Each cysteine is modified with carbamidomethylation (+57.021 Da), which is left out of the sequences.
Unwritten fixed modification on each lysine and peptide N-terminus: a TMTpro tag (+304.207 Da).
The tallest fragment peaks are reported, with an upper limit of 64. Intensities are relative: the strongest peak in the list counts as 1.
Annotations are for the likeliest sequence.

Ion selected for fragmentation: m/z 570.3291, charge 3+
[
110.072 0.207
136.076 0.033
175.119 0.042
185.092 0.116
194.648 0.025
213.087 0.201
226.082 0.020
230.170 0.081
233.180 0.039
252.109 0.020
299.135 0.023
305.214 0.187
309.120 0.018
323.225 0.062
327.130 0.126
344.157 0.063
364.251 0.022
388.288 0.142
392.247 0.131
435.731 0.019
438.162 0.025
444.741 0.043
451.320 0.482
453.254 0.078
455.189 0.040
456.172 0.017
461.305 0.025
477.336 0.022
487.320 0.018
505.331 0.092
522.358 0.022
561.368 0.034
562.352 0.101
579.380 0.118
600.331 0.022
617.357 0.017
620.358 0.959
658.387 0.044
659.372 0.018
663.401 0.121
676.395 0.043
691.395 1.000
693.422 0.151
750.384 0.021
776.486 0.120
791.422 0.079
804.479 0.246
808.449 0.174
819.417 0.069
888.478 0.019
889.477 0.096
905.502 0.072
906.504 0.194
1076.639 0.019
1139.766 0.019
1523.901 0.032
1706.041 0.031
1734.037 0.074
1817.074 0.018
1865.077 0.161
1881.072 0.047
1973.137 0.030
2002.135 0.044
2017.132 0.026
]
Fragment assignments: 451.32: y1 +K, 579.38: y2 +Q, 693.42: y3 +N, 808.45: y4 +D, 905.50: y5 +P, 453.25: y5^2, 659.37: y9^2, 392.25: b1 +S, 505.33: b2 +I, 620.36: b3 +D, 691.40: b4 +A, 804.48: b5 +I, 561.37: y2-H2O, 562.35: y2-NH3, 676.40: y3-NH3, 791.42: y4-NH3, 888.48: y5-NH3, 444.74: y5-NH3^2, 487.32: b2-H2O, 364.25: a1, 477.34: a2, 663.40: a4, 776.49: a5, 185.09: int. PD-CO, 213.09: int. PD, 327.13: int. PDN, 455.19: int. PDNQ, 305.21: cleaved tag
Top hit: SIDAIPDNQK
Chance of being right: 99%
PTMs: only the fixed ones; Molecular formula: C62[13C]14H127N15[15N]4O24; Bonds covered: 9 of 9; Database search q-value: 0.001; Protein: F-actin-capping protein subunit beta (CAPZB, A0A9F3QUQ4); Residues: 158-167; Species: Python bivittatus

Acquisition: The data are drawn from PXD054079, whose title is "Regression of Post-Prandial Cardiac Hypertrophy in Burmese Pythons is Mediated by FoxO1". Derived from Python bivittatus. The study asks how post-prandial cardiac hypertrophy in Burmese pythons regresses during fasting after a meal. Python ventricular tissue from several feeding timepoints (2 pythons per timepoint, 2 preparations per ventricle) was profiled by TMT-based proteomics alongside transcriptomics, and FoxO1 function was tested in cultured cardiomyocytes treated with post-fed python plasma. Conditions of this sample: material: heart ventricle tissue; mixed: pooled feeding timepoints (TMT multiplex). Cleaved with trypsin. Data acquired on Q Exactive HF-X. The peak lists were processed by MaxQuant, which moves fragments of known charge to their 1+ m/z.